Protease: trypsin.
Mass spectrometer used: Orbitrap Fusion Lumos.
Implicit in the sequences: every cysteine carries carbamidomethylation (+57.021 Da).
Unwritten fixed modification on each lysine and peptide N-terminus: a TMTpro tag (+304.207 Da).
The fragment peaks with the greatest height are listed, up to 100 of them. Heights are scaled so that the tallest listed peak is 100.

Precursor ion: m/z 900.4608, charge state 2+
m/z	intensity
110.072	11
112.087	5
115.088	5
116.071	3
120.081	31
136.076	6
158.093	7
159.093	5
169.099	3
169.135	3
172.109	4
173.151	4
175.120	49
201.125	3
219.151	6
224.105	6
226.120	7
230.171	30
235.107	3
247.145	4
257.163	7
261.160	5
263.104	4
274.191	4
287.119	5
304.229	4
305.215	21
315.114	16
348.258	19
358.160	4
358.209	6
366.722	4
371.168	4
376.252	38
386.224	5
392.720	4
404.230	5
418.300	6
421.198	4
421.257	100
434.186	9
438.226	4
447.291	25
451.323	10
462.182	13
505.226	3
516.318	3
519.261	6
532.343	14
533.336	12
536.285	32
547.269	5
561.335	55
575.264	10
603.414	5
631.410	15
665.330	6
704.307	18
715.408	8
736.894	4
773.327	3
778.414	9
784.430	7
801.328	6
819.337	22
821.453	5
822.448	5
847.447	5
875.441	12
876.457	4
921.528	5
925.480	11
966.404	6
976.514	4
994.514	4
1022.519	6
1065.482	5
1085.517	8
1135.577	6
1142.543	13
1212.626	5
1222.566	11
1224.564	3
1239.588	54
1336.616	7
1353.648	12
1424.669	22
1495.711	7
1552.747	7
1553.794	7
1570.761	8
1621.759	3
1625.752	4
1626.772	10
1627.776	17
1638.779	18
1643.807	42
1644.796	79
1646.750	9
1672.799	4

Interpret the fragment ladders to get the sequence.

From precursor m/z 900.4608 and charge 2+, the neutral mass comes to 1798.907 Da.

Starting from water plus a proton (19.018), the y series reads from the C-terminus:
y1 175.120: +156.102 = R
y2 274.191: +99.071 = V
y3 421.257: +147.066 = F
y4 536.285: +115.028 = D
y5 665.330: +129.045 = E
y6 778.414: +113.084 = L/I
y7 925.480: +147.066 = F
y8 1085.517: +160.037 = C(+57.02)
y9 1142.543: +57.026 = G
y10 1239.588: +97.045 = P
y11 1353.648: +114.060 = N
y12 1424.669: +71.021 = A
Step from the final y ion to the whole peptide (MH+): 375.25 = A with the terminal +304.21

With a proton (1.007) as the starting point, the b ladder from the N-terminus reads:
b1 376.252: +375.245 = A with the terminal +304.21
b2 447.291: +71.039 = A
b3 561.335: +114.044 = N
b5 715.408: +154.073 = a gap that could be G + P
b6 875.441: +160.033 = C(+57.02)
b7 1022.519: +147.078 = F

Spectrum assigned to AANPGCFLEDFVR (calc. 1798.900 Da). The steps do not tell L from I, so the letters chosen there are not shown by the ladders.

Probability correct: 0.99
Explained peaks: 112.087 R-17 immonium, 120.081 F immonium, 158.093 y1-17, 175.120 y1, 219.151 int(FV-28), 235.107 int(DF-28), 247.145 int(FV), 257.163 y2-17, 261.160 int(FL), 263.104 int(DF), 274.191 y2, 305.215 intact tag, 315.114 int(PGC), 348.258 a1, 358.160 int(LED), 376.252 b1, 404.230 y3-17, 421.257 y3, 447.291 b2, 462.182 int(PGCF), 519.261 y4-17, 533.336 a3, 536.285 y4, 561.335 b3, 575.264 int(PGCFL), 665.330 y5, 704.307 int(PGCFLE), 715.408 b5, 778.414 y6, 847.447 a6, 875.441 b6, 925.480 y7, 994.514 a7, 1022.519 b7, 1085.517 y8, 1142.543 y9, 1222.566 y10-17, 1239.588 y10, 1336.616 y11-17, 1353.648 y11, 1424.669 y12